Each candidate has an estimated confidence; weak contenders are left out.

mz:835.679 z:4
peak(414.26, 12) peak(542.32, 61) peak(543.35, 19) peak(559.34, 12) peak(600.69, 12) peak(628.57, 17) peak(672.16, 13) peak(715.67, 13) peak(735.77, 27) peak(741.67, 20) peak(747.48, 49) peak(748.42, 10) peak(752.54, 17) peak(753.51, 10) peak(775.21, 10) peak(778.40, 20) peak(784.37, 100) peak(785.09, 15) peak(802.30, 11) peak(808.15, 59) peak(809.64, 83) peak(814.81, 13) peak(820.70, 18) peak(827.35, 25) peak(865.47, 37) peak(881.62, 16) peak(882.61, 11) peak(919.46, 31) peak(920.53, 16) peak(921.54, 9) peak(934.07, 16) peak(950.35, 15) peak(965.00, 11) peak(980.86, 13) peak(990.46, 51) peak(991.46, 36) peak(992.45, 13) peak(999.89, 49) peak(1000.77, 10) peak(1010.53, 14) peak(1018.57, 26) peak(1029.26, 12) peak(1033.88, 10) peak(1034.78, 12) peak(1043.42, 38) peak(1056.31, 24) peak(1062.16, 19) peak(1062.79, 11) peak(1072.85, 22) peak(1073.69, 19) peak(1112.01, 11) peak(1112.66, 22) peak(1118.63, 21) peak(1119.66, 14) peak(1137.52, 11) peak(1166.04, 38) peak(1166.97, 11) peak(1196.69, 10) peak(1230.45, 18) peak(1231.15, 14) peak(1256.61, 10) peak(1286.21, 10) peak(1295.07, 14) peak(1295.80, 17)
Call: (+229.16)-ALQPLEEGESEEK(+229.16)VSHQAGDC(+57.02)WLIR
Confidence: 99%
Competing matches: none close
Modifications: a TMT 6/10/11-plex tag on the N-terminus, a TMT 6/10/11-plex tag on K13 and carbamidomethylation on C21
Elemental formula: C139[13C]8H233N37[15N]2O47S
Calculated mass: 3338.6971 Da
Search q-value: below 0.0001
Organism: Rattus norvegicus
Observed mass: 3338.687 Da
Stretches of unproven order: A1-L2, P4-L5, G8-E9, E12-K13, G19-D20, C21-R25
Annotation:
peak(414.26, 12)(b2+) peak(542.32, 61)(b3+) peak(543.35, 19)(b3+ iso1) peak(559.34, 12)(?) peak(600.69, 12)(?) peak(628.57, 17)(?) peak(672.16, 13)(?) peak(715.67, 13)(?) peak(735.77, 27)(?) peak(741.67, 20)(?) peak(747.48, 49)(y5+) peak(748.42, 10)(y5+ iso1) peak(752.54, 17)(b5+) peak(753.51, 10)(b5+ iso1) peak(775.21, 10)(?) peak(778.40, 20)(?) peak(784.37, 100)(b17+++) peak(785.09, 15)(?) peak(802.30, 11)(?) peak(808.15, 59)(b18+++) peak(809.64, 83)(?) peak(814.81, 13)(?) peak(820.70, 18)(?) peak(827.35, 25)(?) peak(865.47, 37)(b20+++) peak(881.62, 16)(b6+) peak(882.61, 11)(b6+ iso1) peak(919.46, 31)(y7+) peak(920.53, 16)(y7+ iso1) peak(921.54, 9)(?) peak(934.07, 16)(?) peak(950.35, 15)(b13++) peak(965.00, 11)(y14++) peak(980.86, 13)(?) peak(990.46, 51)(y8+) peak(991.46, 36)(y8+ iso1) peak(992.45, 13)(?) peak(999.89, 49)(b14++) peak(1000.77, 10)(?) peak(1010.53, 14)(b7+) peak(1018.57, 26)(?) peak(1029.26, 12)(y15++) peak(1033.88, 10)(?) peak(1034.78, 12)(?) peak(1043.42, 38)(b15++) peak(1056.31, 24)(?) peak(1062.16, 19)(?) peak(1062.79, 11)(?) peak(1072.85, 22)(y16++) peak(1073.69, 19)(?) peak(1112.01, 11)(?) peak(1112.66, 22)(?) peak(1118.63, 21)(y9+) peak(1119.66, 14)(y9+ iso1) peak(1137.52, 11)(?) peak(1166.04, 38)(y18++) peak(1166.97, 11)(?) peak(1196.69, 10)(b9+) peak(1230.45, 18)(?) peak(1231.15, 14)(?) peak(1256.61, 10)(?) peak(1286.21, 10)(?) peak(1295.07, 14)(?) peak(1295.80, 17)(?)

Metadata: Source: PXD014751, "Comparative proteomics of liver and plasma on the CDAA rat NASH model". Organism: Rattus norvegicus. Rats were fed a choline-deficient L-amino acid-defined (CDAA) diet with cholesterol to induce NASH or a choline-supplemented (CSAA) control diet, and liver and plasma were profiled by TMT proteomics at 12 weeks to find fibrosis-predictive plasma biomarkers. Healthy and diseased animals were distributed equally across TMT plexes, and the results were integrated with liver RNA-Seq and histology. Sample conditions: strain: Han Wistar (RjHan:WI); time: 12 weeks on diet; diet: CDAA and CSAA animals mixed in one TMT plex. Proteins were digested with trypsin. Instrument: Orbitrap Fusion Lumos; fragmentation: CID. Fragment m/z values are accurate only to about 0.5.